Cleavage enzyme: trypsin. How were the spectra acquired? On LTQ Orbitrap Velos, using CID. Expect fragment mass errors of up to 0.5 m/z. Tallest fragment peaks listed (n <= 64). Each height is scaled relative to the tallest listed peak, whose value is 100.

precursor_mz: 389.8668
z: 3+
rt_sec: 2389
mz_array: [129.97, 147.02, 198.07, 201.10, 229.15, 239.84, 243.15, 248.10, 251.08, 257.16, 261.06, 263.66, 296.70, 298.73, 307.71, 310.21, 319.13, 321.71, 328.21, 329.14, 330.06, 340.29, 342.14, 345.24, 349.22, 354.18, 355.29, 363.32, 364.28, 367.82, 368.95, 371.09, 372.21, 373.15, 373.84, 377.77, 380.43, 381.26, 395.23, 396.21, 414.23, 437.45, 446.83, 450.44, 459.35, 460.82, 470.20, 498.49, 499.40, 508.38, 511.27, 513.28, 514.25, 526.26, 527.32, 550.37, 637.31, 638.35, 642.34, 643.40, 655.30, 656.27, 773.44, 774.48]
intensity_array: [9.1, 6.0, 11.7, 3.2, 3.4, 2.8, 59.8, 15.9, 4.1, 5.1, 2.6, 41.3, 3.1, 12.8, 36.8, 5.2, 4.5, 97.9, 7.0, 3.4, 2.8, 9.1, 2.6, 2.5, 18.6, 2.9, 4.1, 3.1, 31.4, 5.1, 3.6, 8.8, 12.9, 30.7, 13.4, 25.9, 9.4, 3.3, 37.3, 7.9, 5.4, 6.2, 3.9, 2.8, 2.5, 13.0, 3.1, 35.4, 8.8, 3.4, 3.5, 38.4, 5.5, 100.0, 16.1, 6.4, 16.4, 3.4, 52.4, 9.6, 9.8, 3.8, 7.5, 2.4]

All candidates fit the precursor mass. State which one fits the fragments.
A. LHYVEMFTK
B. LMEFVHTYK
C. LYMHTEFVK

A, namely LHYVEMFTK. b and y ions matched: 19 for A, 5 for B and 4 for C.

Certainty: confident, 99%
Annotation:
147.02	y(1)
198.07	y(3)^2
248.10	y(2)
251.08	b(2)
257.16	b(4)^2
263.66	y(4)^2
321.71	b(5)^2
328.21	y(5)^2
377.77	y(6)^2
395.23	y(3)
414.23	b(3)
459.35	y(7)^2
460.82	b(7)^2
511.27	b(8)^2
513.28	b(4)
514.25	b(4) isotope
526.26	y(4)
527.32	y(4) isotope
637.31	y(5)-H2O
638.35	y(5)-H2O isotope
642.34	b(5)
643.40	b(5) isotope
655.30	y(5)
656.27	y(5) isotope
773.44	b(6)
774.48	b(6) isotope